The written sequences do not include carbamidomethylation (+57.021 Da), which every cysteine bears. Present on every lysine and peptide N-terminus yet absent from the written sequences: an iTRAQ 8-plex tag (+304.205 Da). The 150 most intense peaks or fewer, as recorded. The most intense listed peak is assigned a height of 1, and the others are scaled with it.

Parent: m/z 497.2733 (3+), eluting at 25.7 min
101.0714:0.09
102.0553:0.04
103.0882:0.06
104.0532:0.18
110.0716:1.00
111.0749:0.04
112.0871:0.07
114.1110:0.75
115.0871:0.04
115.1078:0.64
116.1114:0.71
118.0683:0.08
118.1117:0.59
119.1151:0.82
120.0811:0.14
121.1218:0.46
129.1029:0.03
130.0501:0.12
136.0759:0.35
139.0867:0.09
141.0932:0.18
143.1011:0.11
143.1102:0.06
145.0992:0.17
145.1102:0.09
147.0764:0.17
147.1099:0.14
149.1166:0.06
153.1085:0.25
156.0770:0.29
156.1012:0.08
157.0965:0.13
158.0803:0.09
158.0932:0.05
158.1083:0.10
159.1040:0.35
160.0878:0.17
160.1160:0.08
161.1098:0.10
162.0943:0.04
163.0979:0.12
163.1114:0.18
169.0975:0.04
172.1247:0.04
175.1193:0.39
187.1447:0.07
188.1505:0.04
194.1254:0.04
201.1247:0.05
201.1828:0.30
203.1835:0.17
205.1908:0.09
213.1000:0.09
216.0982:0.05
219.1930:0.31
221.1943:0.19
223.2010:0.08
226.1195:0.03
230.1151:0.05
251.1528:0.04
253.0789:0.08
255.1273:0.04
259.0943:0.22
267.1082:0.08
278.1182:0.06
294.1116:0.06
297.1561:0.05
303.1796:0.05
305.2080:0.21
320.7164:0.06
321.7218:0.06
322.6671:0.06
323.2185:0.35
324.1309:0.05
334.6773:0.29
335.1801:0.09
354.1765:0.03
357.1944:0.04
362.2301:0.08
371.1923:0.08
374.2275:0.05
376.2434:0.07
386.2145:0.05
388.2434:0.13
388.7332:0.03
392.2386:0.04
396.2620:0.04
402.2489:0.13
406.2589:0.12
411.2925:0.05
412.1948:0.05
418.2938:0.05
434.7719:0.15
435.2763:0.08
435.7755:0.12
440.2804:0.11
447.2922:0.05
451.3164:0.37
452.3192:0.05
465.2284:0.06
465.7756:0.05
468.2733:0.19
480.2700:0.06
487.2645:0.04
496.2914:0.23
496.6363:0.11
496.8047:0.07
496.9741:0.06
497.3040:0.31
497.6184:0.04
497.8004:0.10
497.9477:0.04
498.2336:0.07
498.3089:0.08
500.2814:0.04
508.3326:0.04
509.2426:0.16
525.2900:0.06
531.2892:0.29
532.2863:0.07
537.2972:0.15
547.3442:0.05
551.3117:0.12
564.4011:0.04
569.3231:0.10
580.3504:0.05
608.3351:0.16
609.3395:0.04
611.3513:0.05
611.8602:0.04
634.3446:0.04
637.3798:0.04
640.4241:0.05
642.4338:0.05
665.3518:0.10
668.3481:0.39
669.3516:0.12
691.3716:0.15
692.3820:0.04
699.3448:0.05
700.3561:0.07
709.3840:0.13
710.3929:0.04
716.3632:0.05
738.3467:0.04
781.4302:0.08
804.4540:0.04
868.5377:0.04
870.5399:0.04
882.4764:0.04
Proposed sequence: TMATIHEVQR - 99%
PTMs: only the fixed ones | Monoisotopic mass: 1488.8026 Da | Precursor mass error: -3.0 ppm | Backbone bonds with an ion: 9 of 9 | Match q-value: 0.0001 | From protein: Cytochrome P450 2J3 (C7M84_007246, A0A423TCP3) | Protein positions: 347-356 | Species: Penaeus vannamei | Measured neutral mass: 1488.798 Da
Ions assigned: immonium Q = 101.0714, immonium E = 102.0553, immonium M = 104.0532, immonium H = 110.0716, immonium H 13C = 111.0749, immonium R-NH3 = 112.0871, tag reporter = 114.1110, tag reporter = 115.1078, tag reporter = 116.1114, tag reporter = 118.1117, tag reporter = 119.1151, tag reporter = 121.1218, y1-NH3+ = 158.0932, y1+ = 175.1193, y2+ = 303.1796, y5++ = 334.6773, y5++ 13C = 335.1801, y3+ = 402.2489, b1+ = 406.2589, b6++ = 480.2700, y4+ = 531.2892, b2+ = 537.2972, a3+ = 580.3504, b3+ = 608.3351, b3+ 13C = 609.3395, y5+ = 668.3481, y5+ 13C = 669.3516, b4-H2O+ = 691.3716, b4+ = 709.3840, b4+ 13C = 710.3929, y6+ = 781.4302, b5-H2O+ = 804.4540, y7+ = 882.4764

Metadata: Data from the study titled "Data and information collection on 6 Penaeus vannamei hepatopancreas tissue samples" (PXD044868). Sample source (organism): Penaeus vannamei. Conditions of this sample: material: hepatopancreas; treatment: white spot syndrome virus infection; time: 12 h post infection. Protein cleavage by trypsin. The spectra were recorded on Q Exactive HF.